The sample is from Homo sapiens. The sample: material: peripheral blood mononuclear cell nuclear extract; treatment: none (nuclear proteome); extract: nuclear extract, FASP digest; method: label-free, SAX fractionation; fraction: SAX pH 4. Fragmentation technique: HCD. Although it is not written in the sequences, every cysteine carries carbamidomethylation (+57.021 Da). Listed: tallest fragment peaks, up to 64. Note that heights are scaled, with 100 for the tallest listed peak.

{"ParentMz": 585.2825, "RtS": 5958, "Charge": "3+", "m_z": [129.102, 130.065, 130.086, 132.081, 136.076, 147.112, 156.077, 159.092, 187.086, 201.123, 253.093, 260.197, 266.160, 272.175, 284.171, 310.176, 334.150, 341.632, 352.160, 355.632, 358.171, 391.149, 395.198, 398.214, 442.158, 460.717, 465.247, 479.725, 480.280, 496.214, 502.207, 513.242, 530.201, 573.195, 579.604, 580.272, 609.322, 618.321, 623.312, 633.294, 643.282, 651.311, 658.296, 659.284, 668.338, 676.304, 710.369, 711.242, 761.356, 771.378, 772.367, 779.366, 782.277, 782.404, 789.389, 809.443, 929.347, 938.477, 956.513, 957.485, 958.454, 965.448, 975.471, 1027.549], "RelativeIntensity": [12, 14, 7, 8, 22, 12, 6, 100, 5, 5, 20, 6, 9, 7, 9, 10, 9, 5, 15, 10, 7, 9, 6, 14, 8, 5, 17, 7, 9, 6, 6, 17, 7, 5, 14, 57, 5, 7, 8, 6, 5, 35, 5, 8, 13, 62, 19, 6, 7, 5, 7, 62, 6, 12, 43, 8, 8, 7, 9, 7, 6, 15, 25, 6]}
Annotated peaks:
129.10: y1-H2O
130.09: y1-NH3
136.08: Y immonium
147.11: y1
159.09: W immonium
253.09: b2
266.16: y2-H2O
284.17: y2
334.15: b3-H2O
352.16: b3
395.20: y6(2+)
398.21: y3
465.25: b4
479.73: y7-NH3(2+)
496.21: y4-NH3
513.24: y4
530.20: internal-YDNH
579.60: precursor-NH3(3+)
580.27: b5
623.31: a6
633.29: b6-H2O
651.31: b6
658.30: y5-H2O
659.28: y5-NH3
676.30: y5
761.36: b7-H2O
771.38: y6-H2O
772.37: y6-NH3
779.37: b7
789.39: y6
965.45: b8
975.47: y7
Best hit: HDVLDAQWLYDNHK, 99%
Modifications: none
Formula: C79H112N22O24
Error: +2.1 ppm
Explained intensity: 72%
Cleavages seen: 12 of 13
Source protein: H/ACA ribonucleoprotein complex subunit DKC1 (DKC1, O60832)
Position in protein: 264-277
Order taken from the database: H1-D2